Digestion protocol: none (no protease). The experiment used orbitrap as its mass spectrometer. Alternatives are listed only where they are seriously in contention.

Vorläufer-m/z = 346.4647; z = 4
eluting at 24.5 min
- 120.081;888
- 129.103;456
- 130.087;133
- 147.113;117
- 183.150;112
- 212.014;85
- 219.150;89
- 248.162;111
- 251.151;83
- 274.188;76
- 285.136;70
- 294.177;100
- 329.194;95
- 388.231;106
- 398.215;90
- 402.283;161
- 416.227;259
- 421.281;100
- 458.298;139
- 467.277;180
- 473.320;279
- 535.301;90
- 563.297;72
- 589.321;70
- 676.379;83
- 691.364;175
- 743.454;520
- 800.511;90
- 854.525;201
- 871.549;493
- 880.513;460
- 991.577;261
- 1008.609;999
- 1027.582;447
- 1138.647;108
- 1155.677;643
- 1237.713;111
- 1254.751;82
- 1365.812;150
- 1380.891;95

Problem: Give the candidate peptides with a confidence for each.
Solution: KVFHAERIVRK 99%

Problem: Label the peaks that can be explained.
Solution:
147.113: y(1)+
402.283: y(3)+
800.511: y(6)+
871.549: y(7)+
1008.609: y(8)+
1155.677: y(9)+
1254.751: y(10)+
129.103: y(1)-H2O+
130.087: y(1)-NH3+
854.525: y(7)-NH3+
991.577: y(8)-NH3+
1138.647: y(9)-NH3+
1237.713: y(10)-NH3+
285.136: FH internal
120.081: imm F
Another precursor seems to contribute: RTASFAVRK, 3+, precursor 345.87. Ions: b(3)+ 329.194, b(4)+ 416.227, y(4)+ 473.320, b(5)+ 563.297